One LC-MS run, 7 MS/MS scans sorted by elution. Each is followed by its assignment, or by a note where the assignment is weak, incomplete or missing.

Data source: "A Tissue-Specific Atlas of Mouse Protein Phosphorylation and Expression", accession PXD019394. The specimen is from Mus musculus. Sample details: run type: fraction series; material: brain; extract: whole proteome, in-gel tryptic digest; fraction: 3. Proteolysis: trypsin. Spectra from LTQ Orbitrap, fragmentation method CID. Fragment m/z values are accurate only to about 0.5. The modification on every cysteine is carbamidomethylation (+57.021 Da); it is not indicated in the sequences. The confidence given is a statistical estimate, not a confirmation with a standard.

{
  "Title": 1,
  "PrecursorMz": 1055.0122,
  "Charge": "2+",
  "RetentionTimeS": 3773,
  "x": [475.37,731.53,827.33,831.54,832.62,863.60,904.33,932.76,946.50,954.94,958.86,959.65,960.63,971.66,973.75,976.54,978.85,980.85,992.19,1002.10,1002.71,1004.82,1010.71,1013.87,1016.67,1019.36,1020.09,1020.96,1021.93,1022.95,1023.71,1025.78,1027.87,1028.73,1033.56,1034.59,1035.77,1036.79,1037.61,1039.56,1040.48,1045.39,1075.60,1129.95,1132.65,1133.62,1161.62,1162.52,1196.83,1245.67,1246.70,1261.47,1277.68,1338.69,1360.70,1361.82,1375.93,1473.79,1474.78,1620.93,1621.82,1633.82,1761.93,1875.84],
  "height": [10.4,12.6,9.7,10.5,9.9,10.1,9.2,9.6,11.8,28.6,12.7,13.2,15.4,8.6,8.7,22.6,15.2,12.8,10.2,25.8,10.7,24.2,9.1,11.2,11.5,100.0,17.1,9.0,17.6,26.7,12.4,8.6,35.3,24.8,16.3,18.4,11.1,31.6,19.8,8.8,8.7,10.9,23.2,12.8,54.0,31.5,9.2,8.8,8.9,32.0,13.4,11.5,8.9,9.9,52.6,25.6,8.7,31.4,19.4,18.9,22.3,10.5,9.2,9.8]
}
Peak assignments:
  475.37 y4
  731.53 b7-NH3
  831.54 y7
  960.63 y8
  976.54 b9
  1033.56 b10
  1075.60 y9
  1132.65 y10
  1133.62 y10 13C
  1245.67 y11
  1246.70 y11 13C
  1277.68 b12
  1360.70 y12
  1361.82 y12 13C
  1473.79 y13
  1474.78 y13 13C
  1620.93 y14
  1621.82 y14 13C
  1633.82 b15
  1761.93 b16 or y16-NH3
ID: SQNSAFLDLGDENEIQLSK isolated at M+1
Chance of being right: 0.99
Other possibilities: -

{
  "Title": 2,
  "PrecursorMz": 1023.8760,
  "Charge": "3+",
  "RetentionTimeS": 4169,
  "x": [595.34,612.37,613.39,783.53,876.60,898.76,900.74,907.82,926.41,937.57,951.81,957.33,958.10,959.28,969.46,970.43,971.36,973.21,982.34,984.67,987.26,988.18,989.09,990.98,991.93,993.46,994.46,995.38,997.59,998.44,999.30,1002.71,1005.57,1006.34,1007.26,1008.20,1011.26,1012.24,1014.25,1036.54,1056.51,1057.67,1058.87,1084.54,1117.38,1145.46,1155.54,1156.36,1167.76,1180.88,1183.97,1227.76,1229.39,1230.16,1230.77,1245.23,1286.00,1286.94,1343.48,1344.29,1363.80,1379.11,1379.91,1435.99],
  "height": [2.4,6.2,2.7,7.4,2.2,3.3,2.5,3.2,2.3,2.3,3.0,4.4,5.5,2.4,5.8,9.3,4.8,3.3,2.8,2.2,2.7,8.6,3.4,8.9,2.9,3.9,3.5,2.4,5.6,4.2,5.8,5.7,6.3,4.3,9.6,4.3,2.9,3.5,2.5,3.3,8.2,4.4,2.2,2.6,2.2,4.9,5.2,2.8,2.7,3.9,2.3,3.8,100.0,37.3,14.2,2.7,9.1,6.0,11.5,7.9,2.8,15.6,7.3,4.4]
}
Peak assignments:
  595.34 b6-NH3
  612.37 b6
  613.39 b6 13C
  990.98 b20++
  1229.39 y23++
  1286.00 y24++
  1343.48 y25++
  1379.11 y26++
  1435.99 y27++
ID: AQIADLPAGSSGTILVELDEGQ(+0.98)KPYLVQR
Chance of being right: 0.40
Other possibilities: AQIADLPAGSSGTILVELDEGQKPYLVQ(+0.98)R, probability 0.35
The doubt is over which residue is modified.

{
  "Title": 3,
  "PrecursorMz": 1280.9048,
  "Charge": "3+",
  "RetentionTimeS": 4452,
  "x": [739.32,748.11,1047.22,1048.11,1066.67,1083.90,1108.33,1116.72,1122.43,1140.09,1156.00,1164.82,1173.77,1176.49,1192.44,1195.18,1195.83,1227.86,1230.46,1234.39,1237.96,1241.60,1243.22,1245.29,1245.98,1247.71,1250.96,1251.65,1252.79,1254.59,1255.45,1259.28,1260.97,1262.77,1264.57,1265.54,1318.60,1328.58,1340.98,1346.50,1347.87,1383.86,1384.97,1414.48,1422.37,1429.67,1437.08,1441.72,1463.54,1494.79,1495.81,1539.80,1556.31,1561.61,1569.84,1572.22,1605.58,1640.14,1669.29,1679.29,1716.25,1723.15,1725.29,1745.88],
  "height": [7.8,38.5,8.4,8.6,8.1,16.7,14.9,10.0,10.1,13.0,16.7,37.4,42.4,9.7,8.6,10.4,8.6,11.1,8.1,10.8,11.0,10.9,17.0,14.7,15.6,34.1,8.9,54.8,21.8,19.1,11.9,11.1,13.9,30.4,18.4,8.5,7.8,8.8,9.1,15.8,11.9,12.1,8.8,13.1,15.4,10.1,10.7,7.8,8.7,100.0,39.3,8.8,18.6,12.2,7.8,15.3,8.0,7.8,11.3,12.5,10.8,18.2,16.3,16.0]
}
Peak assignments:
  748.11 y13++
  1048.11 y18++
  1066.67 y9
  1083.90 y19++
  1140.09 y20++
  1164.82 b22-H2O++
  1173.77 b22++
  1247.71 y22++
  1318.60 a13
  1340.98 y23++
  1346.50 b13
  1422.37 b27-H2O++
  1463.54 y26++
  1494.79 y13
  1495.81 y13 13C
  1561.61 b15
  1679.29 y30++
  1723.15 y31++ or y15
  1725.29 b32++
  1745.88 b17
ID: NPPSSSEESTGSWSQLANEEDIPDDTSSFLQLSER isolated at M+1
Chance of being right: 0.85
Other possibilities: -

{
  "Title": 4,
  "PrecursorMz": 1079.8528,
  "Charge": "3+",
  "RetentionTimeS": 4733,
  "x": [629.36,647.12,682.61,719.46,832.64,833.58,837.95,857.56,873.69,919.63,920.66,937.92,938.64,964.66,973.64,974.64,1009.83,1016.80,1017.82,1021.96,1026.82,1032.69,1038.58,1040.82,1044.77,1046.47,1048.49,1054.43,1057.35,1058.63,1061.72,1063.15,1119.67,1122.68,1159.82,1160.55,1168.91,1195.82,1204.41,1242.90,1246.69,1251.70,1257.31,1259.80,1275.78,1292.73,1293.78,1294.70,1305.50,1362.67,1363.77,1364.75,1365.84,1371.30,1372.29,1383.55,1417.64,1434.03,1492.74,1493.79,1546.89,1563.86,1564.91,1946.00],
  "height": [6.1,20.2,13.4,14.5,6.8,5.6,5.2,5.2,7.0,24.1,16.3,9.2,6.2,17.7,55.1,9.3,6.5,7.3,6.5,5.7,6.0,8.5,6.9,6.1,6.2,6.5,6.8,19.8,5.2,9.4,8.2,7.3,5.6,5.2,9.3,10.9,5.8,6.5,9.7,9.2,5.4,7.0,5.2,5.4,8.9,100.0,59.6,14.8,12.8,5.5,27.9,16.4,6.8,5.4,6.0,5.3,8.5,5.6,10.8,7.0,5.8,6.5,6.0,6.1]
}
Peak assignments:
  629.36 b5
  647.12 y11++
  682.61 y12++
  719.46 y6
  832.64 y7
  873.69 b16++
  919.63 y8
  920.66 y8 13C
  937.92 b17++
  964.66 b18-H2O++
  973.64 b18++
  1021.96 b19++
  1032.69 y9
  1195.82 y10
  1204.41 b10
  1275.78 b11 or y11-NH3
  1292.73 y11
  1293.78 y11 13C
  1305.50 y24++
  1363.77 y12
  1364.75 y12 13C
  1417.64 b13
  1434.03 y26++
  1492.74 y13
  1493.79 y13 13C
  1563.86 y14
  1564.91 y14 13C
ID: EEIKEPESFN(+0.98)AAAQEAEAPYISIACDLIK
Chance of being right: 0.85
Other possibilities: -

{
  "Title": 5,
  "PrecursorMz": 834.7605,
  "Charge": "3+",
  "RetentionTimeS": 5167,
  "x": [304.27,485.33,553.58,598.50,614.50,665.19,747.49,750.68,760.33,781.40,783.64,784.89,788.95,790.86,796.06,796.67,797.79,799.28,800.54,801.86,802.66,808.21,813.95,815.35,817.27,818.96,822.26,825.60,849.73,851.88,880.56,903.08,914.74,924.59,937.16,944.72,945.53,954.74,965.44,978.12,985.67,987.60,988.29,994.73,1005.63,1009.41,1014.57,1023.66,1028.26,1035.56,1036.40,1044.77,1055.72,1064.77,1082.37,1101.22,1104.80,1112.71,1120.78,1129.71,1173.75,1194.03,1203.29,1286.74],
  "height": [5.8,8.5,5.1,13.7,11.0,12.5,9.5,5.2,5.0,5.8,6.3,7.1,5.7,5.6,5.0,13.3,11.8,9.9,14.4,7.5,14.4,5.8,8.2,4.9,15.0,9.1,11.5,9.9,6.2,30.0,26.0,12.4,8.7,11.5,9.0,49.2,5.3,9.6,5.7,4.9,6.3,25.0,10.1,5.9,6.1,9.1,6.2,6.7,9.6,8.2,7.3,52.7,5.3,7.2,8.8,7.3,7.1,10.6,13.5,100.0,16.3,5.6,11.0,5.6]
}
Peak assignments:
  485.33 y3
  598.50 y4
  614.50 b6
  665.19 y11++
  800.54 b7
  825.60 y7
  851.88 y14++
  880.56 b8-NH3
  903.08 b16++
  944.72 y15++
  1009.41 b18++
  1055.72 y9
  1173.75 b10
  1286.74 b11
ID: VSTLNVWPLYICDDGAVIFYR isolated at M+1
Chance of being right: 0.90
Other possibilities: -

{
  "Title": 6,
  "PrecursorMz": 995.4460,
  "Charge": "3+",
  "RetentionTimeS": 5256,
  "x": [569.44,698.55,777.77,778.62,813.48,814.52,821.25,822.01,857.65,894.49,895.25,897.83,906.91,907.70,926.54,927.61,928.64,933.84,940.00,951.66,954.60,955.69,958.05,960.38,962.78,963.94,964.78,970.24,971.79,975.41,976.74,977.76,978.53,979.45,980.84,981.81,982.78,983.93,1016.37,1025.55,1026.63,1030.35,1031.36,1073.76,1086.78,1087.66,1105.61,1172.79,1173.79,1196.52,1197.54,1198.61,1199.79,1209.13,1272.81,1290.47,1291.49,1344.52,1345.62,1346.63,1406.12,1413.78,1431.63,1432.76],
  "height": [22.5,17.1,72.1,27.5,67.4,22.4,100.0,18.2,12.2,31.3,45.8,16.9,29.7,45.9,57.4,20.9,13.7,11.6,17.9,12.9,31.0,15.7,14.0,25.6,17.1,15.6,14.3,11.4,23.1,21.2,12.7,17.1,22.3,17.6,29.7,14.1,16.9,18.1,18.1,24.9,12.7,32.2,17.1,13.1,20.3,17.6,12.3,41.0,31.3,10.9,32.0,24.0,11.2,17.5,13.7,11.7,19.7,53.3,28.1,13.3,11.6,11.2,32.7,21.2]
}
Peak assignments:
  569.44 y4
  698.55 y5
  777.77 y13++
  813.48 y6
  814.52 y6 13C
  821.25 y14++
  857.65 b15++
  894.49 y15++
  926.54 y7
  927.61 y7 13C
  954.60 b8
  955.69 b8 13C
  971.79 b17-H2O++
  980.84 b17++
  1016.37 y17++
  1025.55 y8
  1026.63 y8 13C
  1030.35 b18++
  1086.78 b19++
  1172.79 y9
  1173.79 y9 13C
  1196.52 y20++
  1197.54 b10
  1198.61 b10 13C
  1290.47 b22++
  1344.52 b11
  1345.62 b11 13C
  1431.63 b12
  1432.76 b12 13C
ID: LN(+0.98)DSYSCLGWFSPGQVFVLDEYCAR
Chance of being right: 0.65
Other possibilities: -

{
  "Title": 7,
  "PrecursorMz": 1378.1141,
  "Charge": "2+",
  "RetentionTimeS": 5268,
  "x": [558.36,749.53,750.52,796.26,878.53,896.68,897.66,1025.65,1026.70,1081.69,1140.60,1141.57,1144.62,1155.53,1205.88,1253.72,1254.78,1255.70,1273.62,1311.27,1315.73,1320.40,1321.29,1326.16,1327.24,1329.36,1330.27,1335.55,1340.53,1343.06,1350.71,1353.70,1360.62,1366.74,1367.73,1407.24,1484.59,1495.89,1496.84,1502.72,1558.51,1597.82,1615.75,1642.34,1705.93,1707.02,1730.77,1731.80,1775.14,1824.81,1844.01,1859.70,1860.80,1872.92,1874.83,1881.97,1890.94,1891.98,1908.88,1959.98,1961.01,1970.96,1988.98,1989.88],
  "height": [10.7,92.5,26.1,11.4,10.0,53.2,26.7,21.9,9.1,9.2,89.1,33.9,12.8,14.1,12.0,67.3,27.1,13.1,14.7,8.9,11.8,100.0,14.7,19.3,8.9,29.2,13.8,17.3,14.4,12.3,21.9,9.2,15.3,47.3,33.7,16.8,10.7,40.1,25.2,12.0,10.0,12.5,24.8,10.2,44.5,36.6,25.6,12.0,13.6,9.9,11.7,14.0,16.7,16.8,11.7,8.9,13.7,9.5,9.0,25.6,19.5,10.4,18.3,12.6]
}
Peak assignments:
  749.53 y7
  750.52 y7 13C
  796.26 b7
  878.53 y8-H2O
  896.68 y8
  897.66 y8 13C
  1025.65 y9
  1026.70 y9 13C
  1081.69 y19++
  1140.60 y10
  1141.57 y10 13C
  1205.88 y21++
  1253.72 y11
  1254.78 y11 13C
  1329.36 p-H3PO4++
  1366.74 y12
  1367.73 y12 13C
  1484.59 b13-H2O
  1495.89 y13
  1496.84 y13 13C
  1502.72 b13
  1597.82 b14-H2O
  1615.75 b14
  1705.93 y15
  1707.02 y15 13C
  1730.77 b15
  1731.80 b15 13C
  1775.14 y16-H3PO4
  1859.70 b16
  1860.80 b16 13C
  1872.92 y16
  1908.88 b17-H3PO4
  1959.98 y17
  1961.01 y17 13C
ID: ESETFSDSS(+79.97)PIEIIDEFPTFVSAK
Chance of being right: 0.90
Other possibilities: ESETFSDS(+79.97)SPIEIIDEFPTFVSAK, probability 0.10
The doubt is over which residue is modified.